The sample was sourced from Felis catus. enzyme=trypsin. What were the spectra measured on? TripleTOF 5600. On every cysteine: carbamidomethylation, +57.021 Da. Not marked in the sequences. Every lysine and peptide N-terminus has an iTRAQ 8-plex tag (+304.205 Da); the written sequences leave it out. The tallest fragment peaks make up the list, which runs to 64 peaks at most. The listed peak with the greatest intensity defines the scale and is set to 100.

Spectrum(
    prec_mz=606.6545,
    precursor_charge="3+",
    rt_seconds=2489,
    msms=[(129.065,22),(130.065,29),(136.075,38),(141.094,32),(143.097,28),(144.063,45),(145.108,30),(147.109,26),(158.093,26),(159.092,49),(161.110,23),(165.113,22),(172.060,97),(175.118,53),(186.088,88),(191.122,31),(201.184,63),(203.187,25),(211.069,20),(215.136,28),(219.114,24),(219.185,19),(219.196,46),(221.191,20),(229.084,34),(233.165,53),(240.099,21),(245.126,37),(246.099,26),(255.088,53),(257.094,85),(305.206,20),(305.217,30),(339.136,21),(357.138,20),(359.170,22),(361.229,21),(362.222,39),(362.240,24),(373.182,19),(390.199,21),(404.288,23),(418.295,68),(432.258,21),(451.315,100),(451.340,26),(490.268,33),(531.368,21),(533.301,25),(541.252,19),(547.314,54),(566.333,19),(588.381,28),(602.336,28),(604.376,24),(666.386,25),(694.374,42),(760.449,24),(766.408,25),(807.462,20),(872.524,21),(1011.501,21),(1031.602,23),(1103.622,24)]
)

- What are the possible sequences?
  GQGFIMNYIEVSR - 0.99

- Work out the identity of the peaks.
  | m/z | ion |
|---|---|
| 136.075 | imm(Y) |
| 158.093 | y1-NH3 |
| 175.118 | y1 |
| 245.126 | y2-NH3 |
| 362.240 | b1 |
| 490.268 | y4 |
| 547.314 | b3 |
| 666.386 | a4 |
| 694.374 | b4 |
| 766.408 | y6 |
| 807.462 | b5 |
| 1011.501 | y8 |

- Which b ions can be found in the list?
  b1, b3, b4 and b5.